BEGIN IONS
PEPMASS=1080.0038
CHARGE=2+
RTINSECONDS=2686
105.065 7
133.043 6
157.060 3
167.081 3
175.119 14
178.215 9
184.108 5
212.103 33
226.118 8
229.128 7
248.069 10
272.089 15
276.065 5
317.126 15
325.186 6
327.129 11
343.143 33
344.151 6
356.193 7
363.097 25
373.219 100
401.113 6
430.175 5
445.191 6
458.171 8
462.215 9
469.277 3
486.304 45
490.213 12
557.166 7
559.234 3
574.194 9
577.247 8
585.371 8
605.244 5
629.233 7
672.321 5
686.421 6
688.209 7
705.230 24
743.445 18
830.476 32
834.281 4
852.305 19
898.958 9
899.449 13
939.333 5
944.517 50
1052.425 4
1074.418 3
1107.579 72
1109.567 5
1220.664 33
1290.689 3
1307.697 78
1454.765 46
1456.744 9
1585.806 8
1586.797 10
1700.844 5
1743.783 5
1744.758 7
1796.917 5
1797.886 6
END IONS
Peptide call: SC[Carbamidomethyl]DPNMFSLYNSGTVLPTR, probability 0.99
Chemical formula: C92H143N25O31S2; Theoretical neutral mass: 2157.9823 Da; Cleavages seen: 15 of 18; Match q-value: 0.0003
Ion assignments:
y1	175.119
y3	373.219
y4	486.304
y5	585.371
y6	686.421
y7	743.445
y8	830.476
y9	944.517
y10	1107.579
y11	1220.664
y12	1307.697
y13	1454.765
y14	1585.806
y16	1796.917
y16++	898.958
b2	248.069
b3	363.097
b5	574.194
b6	705.230
b7	852.305
b8	939.333
b9	1052.425
y3-NH3	356.193
y4-NH3	469.277
b5-NH3	557.166
b6-NH3	688.209
b7-H2O	834.281
internal PN-CO	184.108
internal PN	212.103
internal C[Carbamidomethyl]D	276.065
internal DPN	327.129
internal PNM	343.143
internal DPNM	458.171
internal PNMF	490.213
internal PNMFS	577.247
Imm-C(cam)	133.043
internal PNM isotope	344.151
y16++ isotope	899.449
y14 isotope	1586.797

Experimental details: The sample: run type: standard; material: synthetic tryptic peptide pool. The peptide ions were fragmented by HCD; the mass spectrometer was Orbitrap Fusion ETD. These are synthetic peptides, not a digest.